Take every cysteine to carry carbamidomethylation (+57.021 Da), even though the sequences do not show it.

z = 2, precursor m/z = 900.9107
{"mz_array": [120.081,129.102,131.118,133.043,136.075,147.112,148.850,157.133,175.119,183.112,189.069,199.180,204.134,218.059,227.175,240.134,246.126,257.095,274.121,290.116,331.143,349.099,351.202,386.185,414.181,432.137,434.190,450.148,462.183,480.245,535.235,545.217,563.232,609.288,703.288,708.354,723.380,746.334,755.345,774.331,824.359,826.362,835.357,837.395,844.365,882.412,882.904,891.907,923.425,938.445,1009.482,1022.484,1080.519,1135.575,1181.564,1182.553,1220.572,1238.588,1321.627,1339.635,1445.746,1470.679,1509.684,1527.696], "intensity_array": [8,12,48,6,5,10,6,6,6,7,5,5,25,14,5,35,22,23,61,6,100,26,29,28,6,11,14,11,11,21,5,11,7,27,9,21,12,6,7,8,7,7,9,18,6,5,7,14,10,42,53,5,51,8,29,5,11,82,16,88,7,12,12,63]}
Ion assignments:
mz,ion
120.081,imm. F
129.102,y(1)-H2O
133.043,imm. C(cam)
147.112,y(1)
189.069,int GM
204.134,y(2)
218.059,int CG
246.126,a(2)
274.121,b(2)
290.116,int GMT
331.143,b(3)
349.099,int CGM
351.202,y(3)
434.190,a(4)
450.148,int CGMT
462.183,b(4)
480.245,y(4)
535.235,a(5)
545.217,b(5)-H2O
563.232,b(5)
609.288,y(5)
703.288,b(7)-H2O
708.354,y(6)
755.345,y(15)-H2O++
774.331,b(8)-H2O
835.357,y(16)-H2O++
837.395,y(7)
844.365,y(16)++
891.907,parent-H2O++
938.445,y(8)
1009.482,y(9)
1080.519,y(10)
1181.564,y(11)
1220.572,y(12)-H2O
1238.588,y(12)
1321.627,y(13)-H2O
1339.635,y(13)
1470.679,y(14)
1509.684,y(15)-H2O
1527.696,y(15)
Likeliest peptide: LCGMTGTAATEVEEFGK (0.99)
Modifications: only the fixed ones | Chemical formula: C75H121N19O28S2 | Precursor error: -0.1 ppm | Explained intensity: 78% | Bond coverage: 16 of 16 | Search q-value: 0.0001 | Source protein: Protein translocase subunit SecA (Mp_5g09750, A0AAF6BGP6) | Location: 471-487 | Precursor neutral mass: 1799.807 Da | Order not shown by the fragments: none
Likely interfering peptide: LLEPGGVLVVTSCNNTK [z=2] - b(2) 227.175, y(7) 824.359, y(8) 923.425, y(10) 1135.575, y(14) 1445.746

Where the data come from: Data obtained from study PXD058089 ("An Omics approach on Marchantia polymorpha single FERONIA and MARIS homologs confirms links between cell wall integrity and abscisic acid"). The origin of the sample is Marchantia polymorpha. Thalli with rhizoids ground, urea/DTT extraction, chloroform-methanol precipitation, trypsin digest; pooled library SCX StageTip fractionation; EASY-nLC 1200 C18 nanoLC, Q Exactive Plus, data-dependent Top15 HCD. Sample conditions: run type: fraction series; material: thallus with rhizoids; pooled conditions: Tak-1, Tak-2, Mpfer-1, Mpmri-1; extract: strong cation exchange fractionation; fraction: SCX fraction 5. The protease used was trypsin. Tandem mass spectra were obtained on Q Exactive Plus by means of HCD fragmentation.